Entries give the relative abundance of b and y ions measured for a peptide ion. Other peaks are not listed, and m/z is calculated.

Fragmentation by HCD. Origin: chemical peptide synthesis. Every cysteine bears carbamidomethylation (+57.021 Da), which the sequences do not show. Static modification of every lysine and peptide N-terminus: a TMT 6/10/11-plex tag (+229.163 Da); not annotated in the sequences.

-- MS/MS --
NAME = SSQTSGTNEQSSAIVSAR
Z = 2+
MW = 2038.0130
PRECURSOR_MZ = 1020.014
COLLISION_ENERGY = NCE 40
175.119 / 100 <y1>
246.156 / 12 <y2>
317.202 / 60 <b1>
333.188 / 32 <y3>
404.234 / 45 <b2>
432.257 / 30 <y4>
532.293 / 75 <b3>
545.341 / 16 <y5>
616.378 / 19 <y6>
633.341 / 50 <b4>
703.410 / 17 <y7>
720.373 / 42 <b5>
777.394 / 32 <b6>
790.442 / 28 <y8>
878.442 / 37 <b7>
918.500 / 44 <y9>
992.485 / 40 <b8>
1047.543 / 16 <y10>
1121.527 / 43 <b9>
1161.586 / 20 <y11>
1249.586 / 14 <b10>
1262.634 / 14 <y12>
1319.655 / 31 <y13>
1336.618 / 8 <b11>
1406.687 / 41 <y14>
1423.650 / 12 <b12>
1494.687 / 13 <b13>
1507.735 / 26 <y15>
1607.771 / 4 <b14>
1635.793 / 6 <y16>
1722.825 / 12 <y17>

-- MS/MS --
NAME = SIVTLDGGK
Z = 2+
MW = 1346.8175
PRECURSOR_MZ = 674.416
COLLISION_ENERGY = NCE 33
317.202 / 39 <b1>
376.276 / 18 <y1>
430.286 / 48 <b2>
433.297 / 7 <y2>
490.319 / 100 <y3>
529.355 / 45 <b3>
605.346 / 31 <y4>
630.402 / 27 <b4>
718.430 / 21 <y5>
743.486 / 14 <b5>
819.477 / 45 <y6>
858.513 / 57 <b6>
915.535 / 4 <b7>
918.546 / 30 <y7>
972.556 / 6 <b8>
1031.630 / 10 <y8>

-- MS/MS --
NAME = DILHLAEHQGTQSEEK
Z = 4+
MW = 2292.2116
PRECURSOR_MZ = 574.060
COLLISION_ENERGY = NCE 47
345.197 / 79 <b1>
354.716 / 76 <b4^2>
376.276 / 61 <y1>
386.887 / 2 <b8^3>
411.258 / 21 <b5^2>
429.573 / 2 <b9^3>
446.776 / 18 <b6^2>
448.580 / 2 <b10^3>
458.281 / 83 <b2>
505.318 / 37 <y2>
511.298 / 18 <b7^2>
571.365 / 100 <b3>
579.827 / 7 <b8^2>
634.361 / 11 <y3>
643.856 / 2 <b9^2>
672.367 / 2 <b10^2>
708.424 / 24 <b4>
721.393 / 14 <y4>
821.508 / 8 <b5>
849.452 / 1 <y5>
892.545 / 7 <b6>
1007.521 / 2 <y7>
1021.588 / 8 <b7>

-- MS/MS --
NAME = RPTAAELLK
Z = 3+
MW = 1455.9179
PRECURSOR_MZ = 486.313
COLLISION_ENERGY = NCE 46
193.639 / 8 <b1^2>
242.166 / 1 <b2^2>
292.690 / 8 <b3^2>
328.208 / 12 <b4^2>
363.727 / 17 <b5^2>
376.276 / 100 <y1>
386.271 / 31 <b1>
428.248 / 67 <b6^2>
483.324 / 1 <b2>
484.790 / 9 <b7^2>
489.360 / 77 <y2>
541.332 / 2 <b8^2>
584.372 / 5 <b3>
602.444 / 22 <y3>
655.409 / 9 <b4>
726.446 / 15 <b5>
731.486 / 7 <y4>
802.524 / 5 <y5>
855.489 / 57 <b6>
873.561 / 3 <y6>
968.573 / 8 <b7>
1071.661 / 2 <y8>
1081.657 / 1 <b8>